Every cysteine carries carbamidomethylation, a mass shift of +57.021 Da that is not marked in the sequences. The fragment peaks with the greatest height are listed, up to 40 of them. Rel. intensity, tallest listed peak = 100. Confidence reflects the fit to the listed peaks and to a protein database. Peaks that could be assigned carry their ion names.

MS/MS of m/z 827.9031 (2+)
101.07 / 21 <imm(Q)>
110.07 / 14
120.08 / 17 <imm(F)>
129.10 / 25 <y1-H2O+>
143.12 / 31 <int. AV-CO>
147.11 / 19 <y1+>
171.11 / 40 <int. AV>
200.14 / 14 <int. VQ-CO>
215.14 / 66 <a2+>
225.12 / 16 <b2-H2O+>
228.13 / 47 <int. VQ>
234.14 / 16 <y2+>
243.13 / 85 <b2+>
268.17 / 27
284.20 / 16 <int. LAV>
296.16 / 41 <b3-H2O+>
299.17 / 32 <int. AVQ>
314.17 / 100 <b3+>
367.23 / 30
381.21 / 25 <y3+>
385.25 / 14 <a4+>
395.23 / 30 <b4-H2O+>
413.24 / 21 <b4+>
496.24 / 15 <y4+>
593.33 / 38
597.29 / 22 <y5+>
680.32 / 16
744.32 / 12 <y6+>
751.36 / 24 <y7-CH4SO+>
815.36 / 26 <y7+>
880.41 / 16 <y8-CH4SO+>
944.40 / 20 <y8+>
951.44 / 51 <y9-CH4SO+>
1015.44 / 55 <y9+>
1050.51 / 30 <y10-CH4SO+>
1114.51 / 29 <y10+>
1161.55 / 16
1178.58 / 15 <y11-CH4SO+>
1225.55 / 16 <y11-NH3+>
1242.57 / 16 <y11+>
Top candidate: ELAVQVAEAM(ox)TDFSK (prob. 0.99)
Modifications: oxidation on M10; Chemical formula: C71H115N17O26S; Error: -0.2 ppm; Cleavages seen: 13 of 14; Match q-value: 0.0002; Measured neutral mass: 1653.792 Da; Stretches of unproven order: E1-L2

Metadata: Proteins were cut into peptides with trypsin. Mass spectrometer: Q Exactive HF. Fragmentation method: HCD.